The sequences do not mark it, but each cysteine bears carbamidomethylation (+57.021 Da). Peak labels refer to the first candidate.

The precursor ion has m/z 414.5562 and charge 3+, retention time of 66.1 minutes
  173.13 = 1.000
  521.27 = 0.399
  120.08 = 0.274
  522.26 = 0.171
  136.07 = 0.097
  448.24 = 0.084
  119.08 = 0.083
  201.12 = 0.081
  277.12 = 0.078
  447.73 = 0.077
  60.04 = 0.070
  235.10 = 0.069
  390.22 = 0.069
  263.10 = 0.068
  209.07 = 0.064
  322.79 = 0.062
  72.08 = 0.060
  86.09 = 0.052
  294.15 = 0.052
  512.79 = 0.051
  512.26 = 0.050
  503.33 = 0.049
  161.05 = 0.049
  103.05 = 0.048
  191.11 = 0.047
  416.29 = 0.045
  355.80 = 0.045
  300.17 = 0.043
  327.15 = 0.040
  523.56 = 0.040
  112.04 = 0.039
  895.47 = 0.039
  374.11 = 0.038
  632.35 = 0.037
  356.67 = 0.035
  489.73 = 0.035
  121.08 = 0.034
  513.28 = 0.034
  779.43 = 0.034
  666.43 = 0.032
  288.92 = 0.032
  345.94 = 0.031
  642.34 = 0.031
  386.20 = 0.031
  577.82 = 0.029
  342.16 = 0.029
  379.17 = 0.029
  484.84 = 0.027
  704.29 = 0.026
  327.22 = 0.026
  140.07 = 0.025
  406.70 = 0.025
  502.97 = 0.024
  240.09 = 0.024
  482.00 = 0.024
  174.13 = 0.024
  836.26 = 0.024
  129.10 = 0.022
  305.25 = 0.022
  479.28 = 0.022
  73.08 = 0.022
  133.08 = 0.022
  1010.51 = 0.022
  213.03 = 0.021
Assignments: 86.09 -> Imm-L/I, 120.08 -> Imm-F, 129.10 -> y1-H2O, 173.13 -> a2, 201.12 -> b2, 263.10 -> int(FD), 277.12 -> int(FE), 390.22 -> y6 2+, 416.29 -> y3, 447.73 -> y7 2+, 503.33 -> y4, 512.26 -> y8-H2O 2+, 521.27 -> y8 2+, 577.82 -> y9 2+, 779.43 -> y6
Interpretation: SIFDFESIRK
Probability correct: 99%
Modified residues: none
Elemental formula: C57H88N14O17
Precursor error: +1.3 ppm
Bonds covered: 6 of 9
Measured neutral mass: 1240.647 Da
Residues the ladder does not order: F5-E6, I8-K10

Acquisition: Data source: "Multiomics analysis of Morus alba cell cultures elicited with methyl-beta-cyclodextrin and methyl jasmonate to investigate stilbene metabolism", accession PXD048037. organism=Morus alba. Sample conditions: material: suspension culture cells; extract: total protein, phenol extraction, tryptic digest. The enzyme used for digestion was trypsin. How were the spectra acquired? On 6550 iFunnel Q-TOF LC/MS, using CID.